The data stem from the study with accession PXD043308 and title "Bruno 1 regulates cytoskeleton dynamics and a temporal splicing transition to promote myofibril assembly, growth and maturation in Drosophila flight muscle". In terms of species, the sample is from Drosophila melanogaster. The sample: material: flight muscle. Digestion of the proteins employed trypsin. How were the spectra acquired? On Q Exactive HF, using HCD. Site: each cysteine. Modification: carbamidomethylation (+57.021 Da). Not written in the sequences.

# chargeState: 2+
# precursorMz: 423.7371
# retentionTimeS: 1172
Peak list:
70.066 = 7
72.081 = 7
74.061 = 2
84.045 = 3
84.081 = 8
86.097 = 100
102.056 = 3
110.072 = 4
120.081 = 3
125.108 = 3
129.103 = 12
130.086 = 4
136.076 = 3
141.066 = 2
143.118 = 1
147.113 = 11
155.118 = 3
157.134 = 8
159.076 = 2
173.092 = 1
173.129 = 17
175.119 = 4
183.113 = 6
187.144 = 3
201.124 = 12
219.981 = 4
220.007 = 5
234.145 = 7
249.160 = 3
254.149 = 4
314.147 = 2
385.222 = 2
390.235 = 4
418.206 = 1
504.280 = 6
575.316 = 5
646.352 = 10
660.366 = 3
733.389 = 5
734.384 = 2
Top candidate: LSAANGVSK (prob. 99%)
Chemical formula: C35H63N11O13
Theoretical neutral mass: 845.4607 Da
Mass error: -1.2 ppm
Share of listed intensity explained: 76%
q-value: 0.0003
Taxon: Drosophila melanogaster
Neutral mass: 845.460 Da
Residues the ladder does not order: G6-V7
Annotated peaks:
72.08	imm V
84.08	imm K-NH3
86.10	imm L/I
129.10	y1-H2O
130.09	y1-NH3
141.07	SA-H2O internal
147.11	y1
159.08	SA internal
173.13	a2
183.11	b2-H2O
201.12	b2
234.15	y2
254.15	b3-H2O
314.15	AANG internal
390.24	y4
504.28	y5
575.32	y6
646.35	y7
733.39	y8